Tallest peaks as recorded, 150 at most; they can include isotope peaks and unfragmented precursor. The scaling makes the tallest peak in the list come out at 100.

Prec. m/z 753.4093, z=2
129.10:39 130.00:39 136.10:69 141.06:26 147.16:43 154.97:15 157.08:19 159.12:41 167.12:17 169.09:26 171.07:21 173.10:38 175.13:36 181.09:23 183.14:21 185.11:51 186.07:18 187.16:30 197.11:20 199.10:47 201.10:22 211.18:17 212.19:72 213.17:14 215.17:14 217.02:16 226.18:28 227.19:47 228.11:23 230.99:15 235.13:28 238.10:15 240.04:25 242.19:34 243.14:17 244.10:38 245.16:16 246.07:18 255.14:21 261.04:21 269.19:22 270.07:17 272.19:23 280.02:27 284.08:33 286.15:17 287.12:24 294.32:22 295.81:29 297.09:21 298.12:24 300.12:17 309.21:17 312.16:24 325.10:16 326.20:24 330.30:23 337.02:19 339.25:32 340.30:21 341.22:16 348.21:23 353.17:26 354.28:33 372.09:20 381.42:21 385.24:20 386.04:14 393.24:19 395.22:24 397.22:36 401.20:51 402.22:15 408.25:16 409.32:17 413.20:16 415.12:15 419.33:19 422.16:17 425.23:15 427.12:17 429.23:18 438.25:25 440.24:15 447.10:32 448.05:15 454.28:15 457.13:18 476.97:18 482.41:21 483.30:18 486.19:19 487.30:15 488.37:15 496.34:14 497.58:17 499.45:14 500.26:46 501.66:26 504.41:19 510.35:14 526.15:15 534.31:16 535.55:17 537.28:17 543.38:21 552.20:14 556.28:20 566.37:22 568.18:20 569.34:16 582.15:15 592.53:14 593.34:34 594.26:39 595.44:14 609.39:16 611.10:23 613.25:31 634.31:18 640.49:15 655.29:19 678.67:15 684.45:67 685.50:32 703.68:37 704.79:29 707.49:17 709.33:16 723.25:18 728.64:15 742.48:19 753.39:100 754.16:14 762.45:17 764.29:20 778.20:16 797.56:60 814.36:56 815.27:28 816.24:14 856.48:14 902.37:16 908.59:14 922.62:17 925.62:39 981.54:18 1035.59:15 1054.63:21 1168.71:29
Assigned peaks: nothing assigned
Candidate: no confident match
Observed mass: 1504.804 Da

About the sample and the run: organism=Mus musculus. The spectra were recorded on Orbitrap Fusion Lumos. Fragment tolerance: 0.5 m/z.